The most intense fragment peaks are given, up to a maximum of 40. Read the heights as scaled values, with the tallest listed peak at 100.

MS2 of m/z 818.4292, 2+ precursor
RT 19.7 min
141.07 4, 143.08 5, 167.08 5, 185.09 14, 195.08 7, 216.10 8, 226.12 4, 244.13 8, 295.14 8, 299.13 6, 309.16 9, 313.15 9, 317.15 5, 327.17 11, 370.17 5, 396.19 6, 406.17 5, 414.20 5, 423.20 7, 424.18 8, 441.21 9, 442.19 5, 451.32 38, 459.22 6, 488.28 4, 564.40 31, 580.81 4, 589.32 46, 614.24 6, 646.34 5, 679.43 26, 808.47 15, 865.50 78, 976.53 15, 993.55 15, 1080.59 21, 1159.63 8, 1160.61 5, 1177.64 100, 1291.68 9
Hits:
1. AATTNPSQGEDLK(+304.21) (near certain)
Molecular formula: C62[13C]7H115N17[15N]2O26 | Calculated mass: 1634.8436 Da | Precursor mass error: +0.1 ppm | Share of listed intensity explained: 92% | Cleavages seen: 11 of 12 | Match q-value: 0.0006 | Source protein: Neural cell adhesion molecule 1 (Ncam1, P13595) | Location: 1010-1022 | Observed mass: 1634.844 Da | Order taken from the database: none
Explained peaks:
| m/z | ion |
|---|---|
| 143.08 | b2 |
| 167.08 | int. PS-H2O |
| 185.09 | int. PS |
| 216.10 | int. TN |
| 226.12 | b3-H2O |
| 244.13 | b3 |
| 295.14 | int. TNP-H2O |
| 299.13 | int. NPS |
| 313.15 | int. TNP |
| 317.15 | int. TTN |
| 327.17 | b4-H2O |
| 370.17 | int. PSQG |
| 414.20 | int. TTNP |
| 441.21 | b5-H2O |
| 442.19 | b5-NH3 |
| 451.32 | y1 |
| 459.22 | b5 |
| 488.28 | y6-H2O++ |
| 564.40 | y2 |
| 580.81 | y8-NH3++ |
| 589.32 | y8++ |
| 614.24 | int. PSQGED |
| 646.34 | y9++ |
| 679.43 | y3 |
| 808.47 | y4 |
| 865.50 | y5 |
| 976.53 | y6-NH3 |
| 993.55 | y6 |
| 1080.59 | y7 |
| 1159.63 | y8-H2O |
| 1160.61 | y8-NH3 |
| 1177.64 | y8 |
| 1291.68 | y9 |

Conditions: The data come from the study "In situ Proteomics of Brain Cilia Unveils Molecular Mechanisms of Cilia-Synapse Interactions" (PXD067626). The origin of the sample is Mus musculus. Sample conditions: extract: streptavidin-enriched biotinylated proteins; fraction: fraction 1. Digestion: trypsin. The method of fragmentation was HCD.